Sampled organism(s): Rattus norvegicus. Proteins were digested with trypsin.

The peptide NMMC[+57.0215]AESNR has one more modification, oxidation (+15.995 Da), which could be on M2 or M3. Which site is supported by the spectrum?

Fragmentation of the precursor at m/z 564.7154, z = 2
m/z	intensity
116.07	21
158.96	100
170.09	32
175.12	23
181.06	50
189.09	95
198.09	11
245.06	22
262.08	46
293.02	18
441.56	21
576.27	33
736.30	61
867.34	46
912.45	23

For b2 at 262.08 and y7 at 867.34, M2 gives a match and placement on M3 gives none. The modified site is M2, giving NM[+15.9949]MC[+57.0215]AESNR.

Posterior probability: 99%
Fragment annotation:
175.12  y1
576.27  y5
736.30  y6
867.34  y7
262.08  b2
198.09  b2-CH4SO
245.06  b2-NH3